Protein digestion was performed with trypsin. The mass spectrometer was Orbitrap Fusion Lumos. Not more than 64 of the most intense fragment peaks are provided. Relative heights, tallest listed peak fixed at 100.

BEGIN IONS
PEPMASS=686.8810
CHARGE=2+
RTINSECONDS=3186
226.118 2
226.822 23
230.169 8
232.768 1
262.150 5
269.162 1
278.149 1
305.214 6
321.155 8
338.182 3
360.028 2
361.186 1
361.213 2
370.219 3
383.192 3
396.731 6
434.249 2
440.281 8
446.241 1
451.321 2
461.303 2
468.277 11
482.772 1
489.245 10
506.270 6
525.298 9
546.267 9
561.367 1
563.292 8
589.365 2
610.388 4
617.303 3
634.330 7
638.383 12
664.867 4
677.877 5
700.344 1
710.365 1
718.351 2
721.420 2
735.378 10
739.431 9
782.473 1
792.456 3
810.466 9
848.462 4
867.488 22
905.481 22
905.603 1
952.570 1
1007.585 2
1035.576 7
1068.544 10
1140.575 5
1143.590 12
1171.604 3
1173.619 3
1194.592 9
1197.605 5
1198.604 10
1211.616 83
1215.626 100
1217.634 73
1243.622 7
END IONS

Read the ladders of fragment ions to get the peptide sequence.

The uncharged mass of the precursor at m/z 686.8810 (2+) is 1371.747 Da.

Reading from the C-terminal end, the y series starts at water plus a proton (19.018):
y2 338.182: +319.164 = possibly R + Y
y4 506.270: +168.088 = possibly A + P
y5 563.292: +57.022 = G
y6 634.330: +71.038 = A
y7 735.378: +101.048 = T
y8 848.462: +113.084 = L/I
y9 905.481: +57.019 = G
MH+ - last y ion: 467.27 = Y with the terminal +304.21

Series: b; read from: N-terminus; start: a proton (1.007):
b1 468.277: +467.270 = Y with the terminal +304.21
b2 525.298: +57.021 = G
b3 638.383: +113.085 = L/I
b4 739.431: +101.048 = T
b5 810.466: +71.035 = A
b6 867.488: +57.022 = G
b8 1035.576: +168.088 = possibly A + P
From the final b ion to the whole peptide (MH+ minus water): 319.17 = possibly R + Y

Putting the steps together: (tmtpro)-YGLTAG<168.088><319.164>. This is not a full sequence. L = Leu or Ile.

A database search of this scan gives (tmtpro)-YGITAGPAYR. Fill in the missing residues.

The gap of 168.088 is PA, calculated 168.090.
The gap of 319.164 is YR, calculated 319.164.
Its calculated mass is 1371.747 Da, and the precursor gives 1371.747.

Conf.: 95%
Alternatives: (tmtpro)-YGLTAGPAYR (prob. 5%)
Peaks accounted for (best match):
| m/z | ion |
|---|---|
| 338.182 | y2 +YR |
| 506.270 | y4 +PA |
| 563.292 | y5 +G |
| 634.330 | y6 +A |
| 735.378 | y7 +T |
| 848.462 | y8 +I |
| 905.481 | y9 +G |
| 468.277 | b1 +(tmtpro)-Y |
| 525.298 | b2 +G |
| 638.383 | b3 +I |
| 739.431 | b4 +T |
| 810.466 | b5 +A |
| 867.488 | b6 +G |
| 1035.576 | b8 +PA |
| 321.155 | y2-NH3 |
| 489.245 | y4-NH3 |
| 546.267 | y5-NH3 |
| 617.303 | y6-NH3 |
| 718.351 | y7-NH3 |
| 721.420 | b4-H2O |
| 792.456 | b5-H2O |
| 440.281 | a1 |
| 610.388 | a3 |
| 782.473 | a5 |
| 1007.585 | a8 |
| 677.877 | parent-H2O^2+ |
| 226.118 | internal AGP |
| 305.214 | intact tag |